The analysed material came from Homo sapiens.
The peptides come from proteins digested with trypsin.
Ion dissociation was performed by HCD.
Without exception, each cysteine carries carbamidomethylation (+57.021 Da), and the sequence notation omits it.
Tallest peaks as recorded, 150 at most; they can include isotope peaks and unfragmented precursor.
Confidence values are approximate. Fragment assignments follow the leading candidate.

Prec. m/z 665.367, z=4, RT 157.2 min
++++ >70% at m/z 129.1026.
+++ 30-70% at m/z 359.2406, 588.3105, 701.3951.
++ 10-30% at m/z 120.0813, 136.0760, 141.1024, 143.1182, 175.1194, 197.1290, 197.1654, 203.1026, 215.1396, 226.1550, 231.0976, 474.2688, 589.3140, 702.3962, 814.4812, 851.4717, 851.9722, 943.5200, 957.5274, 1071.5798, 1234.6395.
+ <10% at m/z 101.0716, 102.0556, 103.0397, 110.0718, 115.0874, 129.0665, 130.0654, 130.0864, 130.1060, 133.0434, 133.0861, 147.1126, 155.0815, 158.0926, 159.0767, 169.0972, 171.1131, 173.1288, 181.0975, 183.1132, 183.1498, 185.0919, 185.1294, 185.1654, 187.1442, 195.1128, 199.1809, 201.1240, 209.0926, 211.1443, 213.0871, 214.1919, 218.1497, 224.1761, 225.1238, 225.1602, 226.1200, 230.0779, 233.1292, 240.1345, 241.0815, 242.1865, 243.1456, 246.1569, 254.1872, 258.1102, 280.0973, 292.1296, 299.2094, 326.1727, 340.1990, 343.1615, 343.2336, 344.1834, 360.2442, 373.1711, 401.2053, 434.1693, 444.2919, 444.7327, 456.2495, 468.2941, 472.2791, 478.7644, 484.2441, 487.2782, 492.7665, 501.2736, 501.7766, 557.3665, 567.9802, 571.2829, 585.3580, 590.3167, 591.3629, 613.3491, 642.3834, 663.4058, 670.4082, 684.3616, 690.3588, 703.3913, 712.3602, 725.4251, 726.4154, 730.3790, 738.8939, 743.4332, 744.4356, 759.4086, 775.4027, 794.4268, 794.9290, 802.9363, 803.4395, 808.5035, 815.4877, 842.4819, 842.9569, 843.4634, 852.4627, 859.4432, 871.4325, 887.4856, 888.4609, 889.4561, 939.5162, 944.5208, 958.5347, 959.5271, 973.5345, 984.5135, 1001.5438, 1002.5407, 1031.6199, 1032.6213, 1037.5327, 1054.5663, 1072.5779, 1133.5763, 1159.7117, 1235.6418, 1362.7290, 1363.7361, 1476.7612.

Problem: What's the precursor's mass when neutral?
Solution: The value is 2657.439 Da, the product of (m/z − 1.00728) and 4.

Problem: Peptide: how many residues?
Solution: Residues: 23.

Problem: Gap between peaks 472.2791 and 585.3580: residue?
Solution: A residue mass of 113.0841, that of leucine or isoleucine (L/I), matches the observed gap of 113.0789.

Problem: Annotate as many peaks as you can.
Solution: y_1 +R 175.1194, y_2 +A 246.1569, y_3 +I 359.2406, y_4 +D 474.2688, y_5 +N 588.3105, y_6 +I 701.3951, y_7 +L 814.4812, y_8 +E 943.5200, y_9 +Q 1071.5798, y_10 +Y 1234.6395, y_11 +K 1362.7290, y_12 +N 1476.7612, y_12^2+ 738.8939, y_13^2+ +K 802.9363, y_14^2+ +P 851.4717, y_14^3+ 567.9802, y_18^2+ 1037.5327, b_2 +KL 242.1865, b_3 +T 343.2336, b_4 +E 472.2791, b_5 +L 585.3580, b_6 +G 642.3834, b_7 +T 743.4332, b_8 +V 842.4819, b_9 +D 957.5274, b_10 +P 1054.5663, b_14^2+ 794.4268, y_1-NH3 158.0926, y_4-H2O 456.2495, y_5-NH3 571.2829, y_6-NH3 684.3616, y_12-NH3^2+ 730.3790, y_14-NH3^2+ 842.9569, b_2-H2O 224.1761, b_2-NH3 225.1602, b_7-H2O 725.4251, b_7-NH3 726.4154, b_9-H2O 939.5162, a_2 214.1919, a_5 557.3665, internal LG-CO 143.1182, internal GT 159.0767, internal LG 171.1131, internal TV-CO 173.1288, internal TV-H2O 183.1132, internal DP-CO 185.0919, internal IA 185.1294, internal LT-CO 187.1442, internal LT-H2O 197.1290, internal TV 201.1240, internal TE-CO 203.1026, internal DP 213.0871, internal LT 215.1396, internal PK 226.1550, internal ND 230.0779, internal TE 231.0976, internal KN 243.1456, internal QE 258.1102, internal YQ 292.1296, internal LTE-H2O 326.1727, internal PKN 340.1990, internal IND 343.1615, internal LTE 344.1834, internal GTVD 373.1711, internal TELG 401.2053, internal PKNK 468.2941, imm Q 101.0716, imm E 102.0556, imm Y 136.0760, y_3 iso1 360.2442, y_5 iso1 589.3140, y_5 iso2 590.3167, y_6 iso1 702.3962, b_7 iso1 744.4356, b_14^2+ iso1 794.9290, y_13^2+ iso1 803.4395, y_7 iso1 815.4877, y_14-NH3^2+ iso1 843.4634, y_14^2+ iso1 851.9722, y_8 iso1 944.5208, b_9 iso1 958.5347, y_9 iso1 1072.5779, y_10 iso1 1235.6418, y_11 iso1 1363.7361

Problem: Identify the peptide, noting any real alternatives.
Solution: KLTELGTVDPKNKYQELINDIAR (0.99)